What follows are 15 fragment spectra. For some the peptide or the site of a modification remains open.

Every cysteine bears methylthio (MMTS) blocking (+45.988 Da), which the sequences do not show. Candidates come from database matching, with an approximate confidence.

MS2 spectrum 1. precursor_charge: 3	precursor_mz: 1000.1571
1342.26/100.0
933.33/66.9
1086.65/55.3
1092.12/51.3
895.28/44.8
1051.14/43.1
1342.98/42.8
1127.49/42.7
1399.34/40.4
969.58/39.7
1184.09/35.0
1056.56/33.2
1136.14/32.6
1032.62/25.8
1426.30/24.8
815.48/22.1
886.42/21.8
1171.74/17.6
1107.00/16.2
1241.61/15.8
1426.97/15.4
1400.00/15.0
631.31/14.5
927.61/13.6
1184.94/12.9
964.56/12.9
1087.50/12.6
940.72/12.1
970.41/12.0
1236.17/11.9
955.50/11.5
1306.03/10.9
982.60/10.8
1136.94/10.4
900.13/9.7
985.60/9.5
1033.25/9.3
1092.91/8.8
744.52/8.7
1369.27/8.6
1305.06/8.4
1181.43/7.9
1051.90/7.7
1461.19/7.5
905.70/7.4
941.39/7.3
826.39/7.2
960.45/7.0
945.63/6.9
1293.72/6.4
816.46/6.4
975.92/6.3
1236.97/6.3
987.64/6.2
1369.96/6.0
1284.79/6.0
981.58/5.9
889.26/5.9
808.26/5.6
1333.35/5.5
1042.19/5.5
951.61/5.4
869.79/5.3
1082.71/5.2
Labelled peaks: 631.31 (y5) | 744.52 (y6) | 815.48 (y7) | 816.46 (y7 iso1) | 826.39 (b16(2+)) | 886.42 (y8) | 900.13 (b17(2+)) | 933.33 (y26(3+)) | 955.50 (b18-H2O(2+)) | 964.56 (b18(2+)) | 981.58 (y9-H2O) | 982.60 (y9-NH3) | 1056.56 (b20(2+)) | 1092.12 (b21(2+)) | 1127.49 (b22(2+)) | 1184.09 (b23(2+)) | 1241.61 (b24(2+)) | 1306.03 (b25(2+)) | 1399.34 (y26(2+)) | 1426.30 (b27(2+))
Interpretation: EAHAHFQASLSSAQADFEALAALDQQIK isolated at M+1 (prob. 0.90)

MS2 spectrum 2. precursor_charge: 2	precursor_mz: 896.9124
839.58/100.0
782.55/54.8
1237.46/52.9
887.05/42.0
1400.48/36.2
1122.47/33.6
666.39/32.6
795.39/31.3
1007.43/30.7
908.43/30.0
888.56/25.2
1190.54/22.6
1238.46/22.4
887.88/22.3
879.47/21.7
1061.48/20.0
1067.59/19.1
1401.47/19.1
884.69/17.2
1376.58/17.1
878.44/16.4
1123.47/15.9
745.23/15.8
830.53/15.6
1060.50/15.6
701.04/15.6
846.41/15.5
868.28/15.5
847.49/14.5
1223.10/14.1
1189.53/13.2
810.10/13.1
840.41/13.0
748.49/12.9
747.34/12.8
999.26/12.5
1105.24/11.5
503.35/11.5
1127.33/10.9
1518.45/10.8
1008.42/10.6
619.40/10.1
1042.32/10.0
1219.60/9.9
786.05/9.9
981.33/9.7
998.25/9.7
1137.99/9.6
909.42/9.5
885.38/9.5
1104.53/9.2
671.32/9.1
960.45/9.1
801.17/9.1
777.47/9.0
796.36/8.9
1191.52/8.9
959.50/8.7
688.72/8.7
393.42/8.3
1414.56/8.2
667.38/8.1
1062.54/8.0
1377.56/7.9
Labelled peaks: 503.35 (y4) | 619.40 (y10(2+)) | 666.39 (y5) | 667.38 (y5 iso1) | 671.32 (b5) | 701.04 (y11(2+)) | 782.55 (y12(2+)) | 786.05 (b6) | 795.39 (y6) | 796.36 (y6 iso1) | 839.58 (y13(2+)) | 868.28 (b7-NH3) | 885.38 (b7) | 908.43 (y7) | 909.42 (y7 iso1) | 981.33 (b8-NH3) | 998.25 (b8) | 1007.43 (y8) | 1008.42 (y8 iso1) | 1104.53 (y9-H2O) | 1122.47 (y9) | 1123.47 (y9 iso1) | 1127.33 (b9) | 1219.60 (y10-H2O) | 1237.46 (y10) | 1238.46 (y10 iso1) | 1400.48 (y11) | 1401.47 (y11 iso1) | 1518.45 (b12)
Interpretation: N[+0.9840]NYYDDVIEYLDKK (prob. 0.65) / NN[+0.9840]YYDDVIEYLDKK (prob. 0.30)
The doubt is over which residue is modified.

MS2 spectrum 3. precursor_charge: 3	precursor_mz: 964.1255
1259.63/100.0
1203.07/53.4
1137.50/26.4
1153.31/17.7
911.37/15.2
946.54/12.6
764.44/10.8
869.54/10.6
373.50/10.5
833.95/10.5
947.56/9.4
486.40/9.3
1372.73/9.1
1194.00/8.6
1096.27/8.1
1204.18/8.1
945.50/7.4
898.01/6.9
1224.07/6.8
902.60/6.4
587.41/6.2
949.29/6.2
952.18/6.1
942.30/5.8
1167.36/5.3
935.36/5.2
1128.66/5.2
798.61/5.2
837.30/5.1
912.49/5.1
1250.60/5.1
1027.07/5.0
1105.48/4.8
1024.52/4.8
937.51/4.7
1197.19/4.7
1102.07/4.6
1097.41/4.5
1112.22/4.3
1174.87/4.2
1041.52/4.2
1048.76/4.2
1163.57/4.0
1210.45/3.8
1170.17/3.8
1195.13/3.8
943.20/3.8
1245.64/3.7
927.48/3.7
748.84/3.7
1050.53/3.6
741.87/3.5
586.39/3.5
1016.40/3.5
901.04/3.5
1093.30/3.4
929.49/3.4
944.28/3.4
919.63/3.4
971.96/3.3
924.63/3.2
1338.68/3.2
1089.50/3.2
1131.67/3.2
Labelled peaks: 486.40 (y4) | 741.87 (b14(2+)) | 833.95 (b16(2+)) | 837.30 (y7) | 869.54 (b17(2+)) | 898.01 (b18(2+)) | 927.48 (b8) | 1096.27 (y9) | 1097.41 (y9 iso1) | 1102.07 (b21(2+)) | 1137.50 (b22(2+)) | 1153.31 (y10) | 1194.00 (b23-H2O(2+)) | 1203.07 (b23(2+)) | 1259.63 (b24(2+)) | 1372.73 (b26(2+))
Interpretation: VLVFEDSHN[+0.9840]GLQAALAAGMQCAMLPEK (prob. 0.70) / VLVFEDSHNGLQ[+0.9840]AALAAGMQCAMLPEK (prob. 0.25)
The doubt is over which residue is modified.

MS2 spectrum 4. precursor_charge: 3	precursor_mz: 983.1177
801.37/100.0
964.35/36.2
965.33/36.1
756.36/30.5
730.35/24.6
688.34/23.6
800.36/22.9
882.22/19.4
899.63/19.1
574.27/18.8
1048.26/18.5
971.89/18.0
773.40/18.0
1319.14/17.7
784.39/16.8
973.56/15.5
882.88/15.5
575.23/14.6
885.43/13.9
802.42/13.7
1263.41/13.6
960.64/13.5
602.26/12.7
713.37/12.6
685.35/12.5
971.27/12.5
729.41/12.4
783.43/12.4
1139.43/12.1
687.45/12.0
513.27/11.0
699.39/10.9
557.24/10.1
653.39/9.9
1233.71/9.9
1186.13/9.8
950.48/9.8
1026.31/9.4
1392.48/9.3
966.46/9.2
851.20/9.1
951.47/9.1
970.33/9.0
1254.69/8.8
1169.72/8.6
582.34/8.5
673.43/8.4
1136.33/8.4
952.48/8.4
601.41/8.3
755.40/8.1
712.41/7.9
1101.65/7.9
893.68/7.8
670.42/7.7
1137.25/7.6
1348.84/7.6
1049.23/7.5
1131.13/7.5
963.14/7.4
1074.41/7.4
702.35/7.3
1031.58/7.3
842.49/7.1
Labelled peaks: 685.35 (y5) | 842.49 (b14(2+)) | 885.43 (y7) | 899.63 (b15(2+) or y22(3+)) | 1048.26 (y8) | 1049.23 (y8 iso1) | 1169.72 (y19(2+)) | 1233.71 (y20(2+)) | 1254.69 (b21(2+) or b10) | 1263.41 (y10) | 1319.14 (b22(2+)) | 1348.84 (y22(2+)) | 1392.48 (y11)
Interpretation: SYDDKKQLFEGGWENTYAEFVEYK isolated at M+1 (prob. 0.90)

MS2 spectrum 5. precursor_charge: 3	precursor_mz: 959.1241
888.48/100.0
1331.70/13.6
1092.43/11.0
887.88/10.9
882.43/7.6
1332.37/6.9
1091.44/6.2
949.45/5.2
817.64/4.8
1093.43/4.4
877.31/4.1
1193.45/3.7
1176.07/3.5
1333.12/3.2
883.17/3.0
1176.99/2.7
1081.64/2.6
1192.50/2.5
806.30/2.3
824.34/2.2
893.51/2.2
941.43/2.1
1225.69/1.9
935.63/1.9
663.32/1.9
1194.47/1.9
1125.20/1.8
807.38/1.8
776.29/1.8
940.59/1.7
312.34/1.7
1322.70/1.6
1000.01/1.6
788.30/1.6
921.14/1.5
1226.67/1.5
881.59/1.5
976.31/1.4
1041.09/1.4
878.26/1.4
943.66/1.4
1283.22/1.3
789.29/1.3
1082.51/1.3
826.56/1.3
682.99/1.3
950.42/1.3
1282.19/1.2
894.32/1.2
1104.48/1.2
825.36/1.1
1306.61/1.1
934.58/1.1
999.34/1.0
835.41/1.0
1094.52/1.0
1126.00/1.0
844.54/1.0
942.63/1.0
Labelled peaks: 817.64 (y22(3+)) | 877.31 (y7) | 878.26 (y7 iso1) | 888.48 (y24(3+)) | 893.51 (b9-H2O) | 894.32 (b9-H2O iso1) | 1081.64 (y19(2+)) | 1193.45 (b12-H2O) | 1194.47 (b12-H2O iso1) | 1331.70 (y24(2+))
Interpretation: LVPDSNSPTGSRPSDFLQVTLSCDHR isolated at M+1 (prob. 0.90)

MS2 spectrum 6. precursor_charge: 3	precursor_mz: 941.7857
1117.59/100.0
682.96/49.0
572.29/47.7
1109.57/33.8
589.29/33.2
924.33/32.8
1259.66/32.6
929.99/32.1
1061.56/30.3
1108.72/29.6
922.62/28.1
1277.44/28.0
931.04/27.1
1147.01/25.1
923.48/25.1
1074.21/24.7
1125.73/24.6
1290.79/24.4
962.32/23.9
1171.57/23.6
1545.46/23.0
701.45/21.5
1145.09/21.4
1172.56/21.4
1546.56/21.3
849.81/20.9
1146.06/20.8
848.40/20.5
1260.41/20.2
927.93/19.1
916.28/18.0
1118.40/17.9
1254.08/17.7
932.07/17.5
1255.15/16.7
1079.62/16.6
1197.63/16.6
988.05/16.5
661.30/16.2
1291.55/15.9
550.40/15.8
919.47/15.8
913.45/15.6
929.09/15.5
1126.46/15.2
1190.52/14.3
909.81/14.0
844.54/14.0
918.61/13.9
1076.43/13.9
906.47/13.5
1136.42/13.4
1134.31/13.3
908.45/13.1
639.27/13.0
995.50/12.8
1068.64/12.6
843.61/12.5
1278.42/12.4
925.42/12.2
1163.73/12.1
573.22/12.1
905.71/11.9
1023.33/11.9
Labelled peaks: 572.29 (y6) | 573.22 (y6 iso1) | 589.29 (b5) | 639.27 (y12(2+)) | 701.45 (y7) | 848.40 (y8) | 962.32 (y9 or b8) | 988.05 (b17(2+)) | 995.50 (y18(2+)) | 1061.56 (b18(2+)) | 1076.43 (y10) | 1117.59 (y20(2+)) | 1190.52 (y11) | 1259.66 (b22(2+)) | 1277.44 (y12) | 1278.42 (y12 iso1) | 1545.46 (b13) | 1546.56 (b13 iso1)
Interpretation: AFQNQPFEQNDLISNNNFEPAVGTK isolated at M+1 (prob. 0.90)

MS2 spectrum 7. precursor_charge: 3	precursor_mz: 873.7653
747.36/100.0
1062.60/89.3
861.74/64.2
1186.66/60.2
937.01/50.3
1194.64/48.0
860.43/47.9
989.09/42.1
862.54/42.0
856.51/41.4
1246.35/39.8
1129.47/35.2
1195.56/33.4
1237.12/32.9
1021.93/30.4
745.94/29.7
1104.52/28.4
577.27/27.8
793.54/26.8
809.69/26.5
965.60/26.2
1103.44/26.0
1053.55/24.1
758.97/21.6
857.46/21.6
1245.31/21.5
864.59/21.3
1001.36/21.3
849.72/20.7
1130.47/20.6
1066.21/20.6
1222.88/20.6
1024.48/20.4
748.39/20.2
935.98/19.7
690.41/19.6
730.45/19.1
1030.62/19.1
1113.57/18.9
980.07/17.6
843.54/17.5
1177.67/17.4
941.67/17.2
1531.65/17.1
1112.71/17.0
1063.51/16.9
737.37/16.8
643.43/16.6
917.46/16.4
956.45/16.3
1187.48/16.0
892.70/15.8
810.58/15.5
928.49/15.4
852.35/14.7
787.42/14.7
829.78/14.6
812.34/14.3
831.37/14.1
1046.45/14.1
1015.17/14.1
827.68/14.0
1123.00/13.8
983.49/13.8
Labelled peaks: 577.27 (y5) | 643.43 (b6) | 690.41 (y6) | 745.94 (y14(2+)) | 747.36 (y7) | 748.39 (y7 iso1) | 758.97 (b15(2+)) | 787.42 (b16(2+)) | 860.43 (y8) | 937.01 (b18(2+)) | 956.45 (b19-H2O(2+)) | 965.60 (b19(2+)) | 980.07 (y19-H2O(2+)) | 983.49 (b10-H2O) | 989.09 (y19(2+)) | 1001.36 (b10) | 1021.93 (b20(2+)) | 1024.48 (y20(2+)) | 1046.45 (y9) | 1103.44 (y10) | 1113.57 (b22-H2O(2+)) | 1123.00 (b22(2+)) | 1129.47 (b11) | 1130.47 (b11 iso1) | 1177.67 (b23-H2O(2+)) | 1186.66 (b23(2+)) | 1237.12 (b24(2+))
Interpretation: TQLQTASN[+0.9840]GVQGSGWGWLGINSQTK (prob. 0.90)

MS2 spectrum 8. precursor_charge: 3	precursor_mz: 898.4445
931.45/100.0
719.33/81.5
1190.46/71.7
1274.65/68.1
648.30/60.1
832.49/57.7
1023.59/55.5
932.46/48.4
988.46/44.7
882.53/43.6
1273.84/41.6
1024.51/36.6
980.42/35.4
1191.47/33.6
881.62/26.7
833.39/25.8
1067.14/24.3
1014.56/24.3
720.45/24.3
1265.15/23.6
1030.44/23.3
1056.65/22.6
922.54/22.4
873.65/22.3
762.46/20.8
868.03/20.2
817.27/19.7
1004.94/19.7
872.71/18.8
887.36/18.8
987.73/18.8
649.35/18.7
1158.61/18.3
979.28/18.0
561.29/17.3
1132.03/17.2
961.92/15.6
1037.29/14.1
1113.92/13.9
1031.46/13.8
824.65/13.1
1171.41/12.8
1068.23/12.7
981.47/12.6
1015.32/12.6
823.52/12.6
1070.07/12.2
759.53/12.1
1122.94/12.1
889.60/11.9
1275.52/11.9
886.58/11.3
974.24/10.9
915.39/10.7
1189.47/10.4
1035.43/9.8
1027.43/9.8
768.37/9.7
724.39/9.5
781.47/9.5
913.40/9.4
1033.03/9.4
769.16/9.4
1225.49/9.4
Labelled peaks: 561.29 (y5) | 648.30 (y6) | 649.35 (y6 iso1) | 719.33 (y7) | 720.45 (y7 iso1) | 768.37 (b17(2+)) | 823.52 (b19-H2O(2+)) | 832.49 (y8 or b19(2+)) | 922.54 (b21-H2O(2+)) | 931.45 (y9) | 932.46 (y9 iso1) | 988.46 (b22(2+)) | 1004.94 (y22(2+)) | 1023.59 (b23(2+)) | 1030.44 (y10) | 1031.46 (y10 iso1) | 1067.14 (b24(2+)) | 1158.61 (y12) | 1225.49 (y27(2+))
Interpretation: KN[+0.9840]GLVTAGSASGVCDGAGAVVLASEDAVK (prob. 0.85)

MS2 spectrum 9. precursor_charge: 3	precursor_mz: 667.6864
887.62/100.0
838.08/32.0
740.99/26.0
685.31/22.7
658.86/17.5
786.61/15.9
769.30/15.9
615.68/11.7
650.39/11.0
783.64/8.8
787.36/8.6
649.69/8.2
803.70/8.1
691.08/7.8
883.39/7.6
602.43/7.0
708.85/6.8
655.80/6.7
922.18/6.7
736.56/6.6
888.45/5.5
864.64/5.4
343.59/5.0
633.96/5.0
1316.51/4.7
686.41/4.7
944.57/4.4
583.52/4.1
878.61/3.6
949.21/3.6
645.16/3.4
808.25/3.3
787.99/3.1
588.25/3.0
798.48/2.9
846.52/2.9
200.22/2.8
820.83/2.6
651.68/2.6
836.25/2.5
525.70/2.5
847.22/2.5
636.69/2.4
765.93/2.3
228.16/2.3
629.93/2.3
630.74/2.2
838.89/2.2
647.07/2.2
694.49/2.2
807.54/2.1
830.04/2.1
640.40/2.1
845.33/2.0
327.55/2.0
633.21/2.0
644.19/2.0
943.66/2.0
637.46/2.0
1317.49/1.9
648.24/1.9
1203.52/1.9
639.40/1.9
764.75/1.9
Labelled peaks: 200.22 (a2) | 228.16 (b2) | 588.25 (y4) | 602.43 (b11(2+)) | 615.68 (y9(2+)) | 649.69 (b12-H2O(2+)) | 658.86 (b12(2+)) | 685.31 (y5) | 686.41 (y5 iso1) | 694.49 (y11(2+)) | 787.36 (y13(2+)) | 798.48 (y6) | 838.08 (y14(2+)) | 887.62 (y15(2+)) | 1203.52 (b11) | 1316.51 (b12) | 1317.49 (b12 iso1)
Interpretation: NIVTGEGTHFFIPWVQR (prob. 0.99)

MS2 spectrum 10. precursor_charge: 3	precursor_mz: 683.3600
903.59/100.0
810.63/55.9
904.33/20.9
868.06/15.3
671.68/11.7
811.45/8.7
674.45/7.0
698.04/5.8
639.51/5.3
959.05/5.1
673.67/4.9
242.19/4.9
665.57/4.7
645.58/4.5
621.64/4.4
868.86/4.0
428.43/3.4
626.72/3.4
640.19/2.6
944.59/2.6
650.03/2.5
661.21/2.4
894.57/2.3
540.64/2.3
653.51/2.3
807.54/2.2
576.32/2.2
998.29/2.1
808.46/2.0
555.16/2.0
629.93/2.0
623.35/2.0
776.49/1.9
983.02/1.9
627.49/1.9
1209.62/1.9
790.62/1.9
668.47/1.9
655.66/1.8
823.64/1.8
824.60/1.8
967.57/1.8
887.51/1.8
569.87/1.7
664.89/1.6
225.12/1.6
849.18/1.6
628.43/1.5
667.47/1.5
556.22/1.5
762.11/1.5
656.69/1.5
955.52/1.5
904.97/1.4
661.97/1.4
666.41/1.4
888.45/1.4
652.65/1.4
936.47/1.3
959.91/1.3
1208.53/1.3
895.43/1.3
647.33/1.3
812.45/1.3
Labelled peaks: 242.19 (b2) | 428.43 (b4) | 645.58 (y18(3+)) | 653.51 (b6) | 698.04 (y13(2+)) | 810.63 (y15(2+)) | 868.06 (y16(2+)) | 894.57 (y17-H2O(2+)) | 903.59 (y17(2+))
Interpretation: IQADPQPSVLWSHSGTPVK isolated at M+1 (prob. 0.99)

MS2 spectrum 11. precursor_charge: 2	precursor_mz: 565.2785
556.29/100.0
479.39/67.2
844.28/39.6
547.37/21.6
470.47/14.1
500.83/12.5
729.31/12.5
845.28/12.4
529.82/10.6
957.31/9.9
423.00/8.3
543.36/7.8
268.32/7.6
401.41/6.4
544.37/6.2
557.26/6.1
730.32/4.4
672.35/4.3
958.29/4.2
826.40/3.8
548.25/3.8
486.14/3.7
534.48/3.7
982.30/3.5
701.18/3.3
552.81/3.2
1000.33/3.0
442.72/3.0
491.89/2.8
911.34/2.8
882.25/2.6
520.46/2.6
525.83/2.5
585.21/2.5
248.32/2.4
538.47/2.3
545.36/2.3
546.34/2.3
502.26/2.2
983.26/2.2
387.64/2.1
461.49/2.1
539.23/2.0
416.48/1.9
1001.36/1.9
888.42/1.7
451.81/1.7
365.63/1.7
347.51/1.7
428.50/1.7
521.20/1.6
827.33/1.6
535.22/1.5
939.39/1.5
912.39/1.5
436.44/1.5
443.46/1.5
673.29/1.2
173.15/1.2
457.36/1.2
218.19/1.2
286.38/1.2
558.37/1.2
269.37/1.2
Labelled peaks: 248.32 (y2) | 268.32 (b3-H2O) | 423.00 (y8(2+)) | 470.47 (y9-H2O(2+)) | 479.39 (y9(2+)) | 486.14 (y4) | 529.82 (y10(2+)) | 556.29 (parent-H2O(2+)) | 672.35 (y6) | 673.29 (y6 iso1) | 729.31 (y7) | 730.32 (y7 iso1) | 826.40 (y8-H2O) | 844.28 (y8) | 845.28 (y8 iso1) | 882.25 (b9) | 957.31 (y9) | 958.29 (y9 iso1)
Interpretation: ATLN[+0.9840]GDATHTK (prob. 0.95)

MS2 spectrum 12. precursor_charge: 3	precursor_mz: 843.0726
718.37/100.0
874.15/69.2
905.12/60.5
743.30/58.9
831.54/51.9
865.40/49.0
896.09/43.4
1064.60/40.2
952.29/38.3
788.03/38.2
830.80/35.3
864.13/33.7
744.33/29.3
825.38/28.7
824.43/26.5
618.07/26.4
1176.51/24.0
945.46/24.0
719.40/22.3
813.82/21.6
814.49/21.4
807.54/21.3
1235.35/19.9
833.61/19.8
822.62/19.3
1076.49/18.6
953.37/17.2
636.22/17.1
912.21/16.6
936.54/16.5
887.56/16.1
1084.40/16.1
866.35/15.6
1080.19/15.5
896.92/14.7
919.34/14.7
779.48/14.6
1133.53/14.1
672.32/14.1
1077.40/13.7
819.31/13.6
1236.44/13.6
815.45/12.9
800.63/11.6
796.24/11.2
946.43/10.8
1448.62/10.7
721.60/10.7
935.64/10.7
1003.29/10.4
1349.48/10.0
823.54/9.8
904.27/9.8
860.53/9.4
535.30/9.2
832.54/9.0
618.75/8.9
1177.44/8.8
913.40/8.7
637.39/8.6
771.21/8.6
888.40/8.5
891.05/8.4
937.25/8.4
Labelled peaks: 718.37 (y6) | 719.40 (y6 iso1) | 788.03 (b14(2+)) | 796.24 (y13(2+)) | 831.54 (b15(2+)) | 865.40 (y7) | 866.35 (y7 iso1) | 896.09 (b16-H2O(2+)) | 905.12 (b16(2+)) | 936.54 (b9) | 952.29 (y8 or y16(2+)) | 1064.60 (y18(2+)) | 1176.51 (b21(2+)) | 1235.35 (y21(2+))
Interpretation: GNNIPKPSQFFSEQSFPESVMR isolated at M+1 (prob. 0.85)

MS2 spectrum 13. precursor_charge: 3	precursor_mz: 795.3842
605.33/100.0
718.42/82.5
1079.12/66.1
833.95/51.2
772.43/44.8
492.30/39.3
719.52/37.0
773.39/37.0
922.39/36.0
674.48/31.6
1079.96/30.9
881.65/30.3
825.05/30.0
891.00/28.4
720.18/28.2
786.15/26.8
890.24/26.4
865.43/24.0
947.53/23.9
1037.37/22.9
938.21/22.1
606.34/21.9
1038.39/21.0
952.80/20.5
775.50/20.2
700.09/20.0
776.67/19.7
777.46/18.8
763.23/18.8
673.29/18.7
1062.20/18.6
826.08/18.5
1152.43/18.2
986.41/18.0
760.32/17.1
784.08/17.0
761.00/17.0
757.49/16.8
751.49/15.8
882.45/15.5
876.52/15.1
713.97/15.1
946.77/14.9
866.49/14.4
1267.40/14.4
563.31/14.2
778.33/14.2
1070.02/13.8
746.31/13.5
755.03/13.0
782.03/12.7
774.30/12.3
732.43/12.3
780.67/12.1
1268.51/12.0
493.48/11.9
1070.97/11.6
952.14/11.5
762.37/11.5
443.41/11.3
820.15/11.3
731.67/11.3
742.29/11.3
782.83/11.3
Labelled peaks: 492.30 (y4) | 493.48 (y4 iso1) | 605.33 (y5) | 606.34 (y5 iso1) | 673.29 (b6-H2O) | 674.48 (b12(2+)) | 700.09 (y12(2+)) | 718.42 (y6) | 719.52 (y6 iso1) | 760.32 (b14(2+)) | 772.43 (b7-H2O) | 825.05 (b15-H2O(2+)) | 833.95 (b15(2+)) | 865.43 (y7) | 866.49 (y7 iso1) | 881.65 (b16-H2O(2+)) | 922.39 (y8) | 986.41 (b9) | 1037.37 (y9) | 1062.20 (b19(2+)) | 1079.12 (y19(2+)) | 1152.43 (y10) | 1267.40 (y11) | 1268.51 (y11 iso1)
Interpretation: LNPQHTVPVMDDN[+0.9840]GFILTESR (prob. 0.98)

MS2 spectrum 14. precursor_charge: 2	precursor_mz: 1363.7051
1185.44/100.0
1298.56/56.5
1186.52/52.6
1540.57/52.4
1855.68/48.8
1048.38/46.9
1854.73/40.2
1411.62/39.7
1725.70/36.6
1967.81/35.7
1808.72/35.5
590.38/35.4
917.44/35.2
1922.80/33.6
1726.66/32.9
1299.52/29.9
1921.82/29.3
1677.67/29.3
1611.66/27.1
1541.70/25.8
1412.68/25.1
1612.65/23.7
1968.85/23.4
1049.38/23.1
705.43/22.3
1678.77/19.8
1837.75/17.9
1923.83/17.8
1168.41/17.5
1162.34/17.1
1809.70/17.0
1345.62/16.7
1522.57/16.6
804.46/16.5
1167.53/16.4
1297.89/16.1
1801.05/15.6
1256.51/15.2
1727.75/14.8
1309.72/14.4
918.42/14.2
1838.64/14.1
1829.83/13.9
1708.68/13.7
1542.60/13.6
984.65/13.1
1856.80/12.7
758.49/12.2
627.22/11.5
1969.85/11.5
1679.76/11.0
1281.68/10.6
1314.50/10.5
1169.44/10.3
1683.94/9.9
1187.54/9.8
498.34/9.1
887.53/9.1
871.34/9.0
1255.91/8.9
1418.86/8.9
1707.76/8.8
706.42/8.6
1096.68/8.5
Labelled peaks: 590.38 (y5) | 705.43 (y6) | 758.49 (b7) | 804.46 (y7) | 871.34 (b8) | 917.44 (y8) | 918.42 (y8 iso1) | 1048.38 (y9) | 1049.38 (y9 iso1) | 1167.53 (y10-H2O) | 1168.41 (b11-H2O or y10-NH3) | 1185.44 (y10) | 1256.51 (y22(2+)) | 1298.56 (y11) | 1299.52 (y11 iso1) | 1411.62 (y12) | 1412.68 (y12 iso1) | 1522.57 (y13-H2O) | 1540.57 (y13) | 1611.66 (y14) | 1612.65 (y14 iso1) | 1708.68 (y15-H2O) | 1837.75 (y16-H2O) | 1838.64 (y16-H2O iso1)
Interpretation: ITGMLLEIEN[+0.9840]AELLHMLVDNESLK (prob. 0.35) / ITGMLLEIENAELLHMLVDNESLK isolated at M+1 (prob. 0.05)

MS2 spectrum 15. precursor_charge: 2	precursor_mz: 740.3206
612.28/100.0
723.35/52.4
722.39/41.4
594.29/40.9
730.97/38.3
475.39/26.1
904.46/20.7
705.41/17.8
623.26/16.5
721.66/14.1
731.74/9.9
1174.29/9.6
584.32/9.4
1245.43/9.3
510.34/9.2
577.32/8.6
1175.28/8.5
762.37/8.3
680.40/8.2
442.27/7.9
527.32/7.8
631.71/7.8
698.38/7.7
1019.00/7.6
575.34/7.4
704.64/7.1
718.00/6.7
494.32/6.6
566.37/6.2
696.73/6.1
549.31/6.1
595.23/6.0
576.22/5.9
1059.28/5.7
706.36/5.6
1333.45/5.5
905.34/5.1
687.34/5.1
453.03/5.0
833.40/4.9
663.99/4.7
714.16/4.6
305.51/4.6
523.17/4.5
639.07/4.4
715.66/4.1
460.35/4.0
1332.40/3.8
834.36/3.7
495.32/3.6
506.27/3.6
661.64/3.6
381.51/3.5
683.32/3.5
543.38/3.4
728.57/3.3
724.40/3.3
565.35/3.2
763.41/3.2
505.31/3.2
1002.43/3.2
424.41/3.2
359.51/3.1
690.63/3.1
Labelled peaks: 442.27 (b4-H2O) | 460.35 (b4) | 510.34 (y10(2+)) | 549.31 (y5) | 575.34 (b5) | 705.41 (y6) | 706.36 (y6 iso1) | 730.97 (parent-H2O(2+)) | 762.37 (y7) | 763.41 (y7 iso1) | 833.40 (y8) | 904.46 (y9) | 905.34 (y9 iso1) | 1002.43 (y10-NH3) | 1059.28 (b10) | 1174.29 (b11) | 1175.28 (b11 iso1) | 1245.43 (b12) | 1332.40 (b13)
Interpretation: SEQDDAAGREDASK isolated at M+1 (prob. 0.99)

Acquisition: The sample was sourced from Bemisia tabaci. Conditions of this sample: material: whole adult insects; medium: cotton seedlings. Protease used: trypsin. MS used: LTQ Orbitrap Velos. Fragment tolerance: 0.5 m/z.